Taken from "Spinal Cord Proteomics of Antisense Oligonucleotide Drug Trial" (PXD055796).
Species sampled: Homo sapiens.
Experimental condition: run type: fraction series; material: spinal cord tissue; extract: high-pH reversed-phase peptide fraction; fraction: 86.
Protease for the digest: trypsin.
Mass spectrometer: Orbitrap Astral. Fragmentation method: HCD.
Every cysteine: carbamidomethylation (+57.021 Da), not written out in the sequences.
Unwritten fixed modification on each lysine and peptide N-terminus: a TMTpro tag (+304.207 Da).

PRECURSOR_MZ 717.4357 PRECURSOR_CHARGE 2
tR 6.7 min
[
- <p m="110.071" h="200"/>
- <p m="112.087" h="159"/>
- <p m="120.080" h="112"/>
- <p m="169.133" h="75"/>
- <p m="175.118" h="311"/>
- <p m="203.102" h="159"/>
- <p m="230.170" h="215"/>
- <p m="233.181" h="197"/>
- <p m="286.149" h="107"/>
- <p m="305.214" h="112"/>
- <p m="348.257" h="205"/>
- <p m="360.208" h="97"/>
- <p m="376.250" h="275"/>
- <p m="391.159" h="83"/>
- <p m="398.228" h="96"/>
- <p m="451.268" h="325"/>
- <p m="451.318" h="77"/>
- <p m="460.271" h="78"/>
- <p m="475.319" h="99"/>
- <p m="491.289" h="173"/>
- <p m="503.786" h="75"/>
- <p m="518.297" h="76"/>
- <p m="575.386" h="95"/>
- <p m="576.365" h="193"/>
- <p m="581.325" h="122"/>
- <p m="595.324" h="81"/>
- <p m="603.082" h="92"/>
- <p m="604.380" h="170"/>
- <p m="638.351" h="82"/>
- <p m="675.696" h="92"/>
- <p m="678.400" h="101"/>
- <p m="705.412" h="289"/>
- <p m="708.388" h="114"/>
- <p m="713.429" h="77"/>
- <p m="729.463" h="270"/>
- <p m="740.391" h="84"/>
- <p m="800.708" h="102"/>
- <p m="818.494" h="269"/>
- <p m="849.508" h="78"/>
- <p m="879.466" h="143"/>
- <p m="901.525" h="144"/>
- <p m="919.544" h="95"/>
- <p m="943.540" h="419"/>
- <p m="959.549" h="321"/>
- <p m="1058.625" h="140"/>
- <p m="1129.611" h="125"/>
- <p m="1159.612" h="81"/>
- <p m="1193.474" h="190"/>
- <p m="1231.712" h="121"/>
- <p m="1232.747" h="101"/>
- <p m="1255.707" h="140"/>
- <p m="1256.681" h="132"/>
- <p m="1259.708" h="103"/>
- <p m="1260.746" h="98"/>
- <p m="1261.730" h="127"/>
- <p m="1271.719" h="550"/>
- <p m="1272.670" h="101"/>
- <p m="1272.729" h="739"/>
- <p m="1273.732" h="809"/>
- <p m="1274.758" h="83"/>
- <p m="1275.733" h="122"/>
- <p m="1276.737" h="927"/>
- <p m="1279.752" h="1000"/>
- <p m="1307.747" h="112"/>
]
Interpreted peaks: y1 = 175.118, y6 = 729.463, y8 = 959.549, y9 = 1058.625, b1 = 376.250, b2 = 475.319, b3 = 576.365, b4 = 705.412, b5 = 818.494, b6 = 919.544, y2-17 = 286.149, b6-18 = 901.525, a1 = 348.257, Imm-R-17 = 112.087, whole tag = 305.214
Leading candidate: AVTELTVIQR
Est. probability: 99%
Calculated mass: 1432.8574 Da | Precursor mass error: -0.4 ppm | Cleavages seen: 7 of 9 | Source protein: Transmembrane protein 132E (TMEM132E, Q6IEE7) | Protein positions: 427-436 | Organism: Homo sapiens | Observed mass: 1432.857 Da